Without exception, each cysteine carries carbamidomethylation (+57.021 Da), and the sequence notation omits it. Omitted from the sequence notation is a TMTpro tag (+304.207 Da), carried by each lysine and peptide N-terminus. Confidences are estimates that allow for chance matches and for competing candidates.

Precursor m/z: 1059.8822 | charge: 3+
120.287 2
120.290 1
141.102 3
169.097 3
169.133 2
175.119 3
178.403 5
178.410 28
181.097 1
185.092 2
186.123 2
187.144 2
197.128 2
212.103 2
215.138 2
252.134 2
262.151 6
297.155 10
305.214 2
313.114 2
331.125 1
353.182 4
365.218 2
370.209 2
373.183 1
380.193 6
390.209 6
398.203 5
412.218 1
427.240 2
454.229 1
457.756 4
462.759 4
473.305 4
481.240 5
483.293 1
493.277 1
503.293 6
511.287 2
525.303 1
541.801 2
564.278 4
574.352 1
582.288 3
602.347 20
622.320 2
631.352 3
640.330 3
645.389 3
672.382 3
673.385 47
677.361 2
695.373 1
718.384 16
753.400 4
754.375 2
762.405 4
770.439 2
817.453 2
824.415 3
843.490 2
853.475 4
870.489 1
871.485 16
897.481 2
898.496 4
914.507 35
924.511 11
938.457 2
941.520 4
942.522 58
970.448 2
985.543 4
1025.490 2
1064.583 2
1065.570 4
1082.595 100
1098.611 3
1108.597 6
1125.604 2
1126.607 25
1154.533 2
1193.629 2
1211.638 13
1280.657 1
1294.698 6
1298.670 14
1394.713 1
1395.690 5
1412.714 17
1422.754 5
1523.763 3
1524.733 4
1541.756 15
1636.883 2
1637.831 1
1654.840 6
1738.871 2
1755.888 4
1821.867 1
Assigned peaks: y1 +R = 175.119 | y2 +S = 262.151 | y3 +Q = 390.209 | y4 +L = 503.293 | y5 +Q = 631.352 | y6 +S = 718.384 | y7 +V = 817.453 | y8 +P = 914.507 | y8^2 = 457.756 | y9 +A = 985.543 | y9^2 = 493.277 | y10 +P = 1082.595 | y10^2 = 541.801 | y11 +E = 1211.638 | y12 +S = 1298.670 | y13 +N = 1412.714 | y14 +E = 1541.756 | y15 +L = 1654.840 | y16 +T = 1755.888 | b2 +PA = 473.305 | b3 +E = 602.347 | b4 +A = 673.385 | b5 +P = 770.439 | b6 +T = 871.485 | b7 +A = 942.522 | b9 +PS = 1126.607 | b11 +PA = 1294.698 | b12 +Q = 1422.754 | b14 +TL = 1636.883 | y3-NH3 = 373.183 | y8-NH3 = 897.481 | y10-H2O = 1064.583 | y10-NH3 = 1065.570 | y11-H2O = 1193.629 | y12-H2O = 1280.657 | y13-H2O = 1394.713 | y13-NH3 = 1395.690 | y14-NH3 = 1524.733 | y16-NH3 = 1738.871 | b6-H2O = 853.475 | b7-H2O = 924.511 | b9-H2O = 1108.597 | a3 = 574.352 | a4 = 645.389 | a6 = 843.490 | a9 = 1098.611 | internal-AP-CO = 141.102 | internal-AP = 169.097 | internal-PV-CO = 169.133 | internal-PS = 185.092 | internal-TL-CO = 187.144 | internal-PV = 197.128 | internal-TL = 215.138 | internal-PAQ = 297.155 | internal-ENS-H2O = 313.114 | internal-ENS = 331.125 | internal-APSP = 353.182 | internal-PAPV = 365.218 | internal-QLQ = 370.209 | internal-PAQT = 398.203 | internal-PVSQ = 412.218 | internal-PTAPS = 454.229 | internal-PSPAQ = 481.240 | internal-PAQTL = 511.287 | internal-PVSQL = 525.303 | internal-PSPAQT = 582.288 | internal-PAQTLE = 640.330 | tag ion = 305.214
Assignment: PAEAPTAPSPAQTLENSEPAPVSQLQSR (prob. 0.99)
Modified residues: only the fixed ones; Chemical formula: C130[13C]7H222N36[15N]2O48; Precursor mass error: -0.8 ppm; Backbone bonds with an ion: 24 of 27; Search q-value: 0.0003

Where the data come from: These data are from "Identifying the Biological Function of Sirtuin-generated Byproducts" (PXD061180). Material from Homo sapiens was analysed. The proteins had been digested by trypsin. MS/MS on Orbitrap Fusion Lumos, fragmentation by HCD.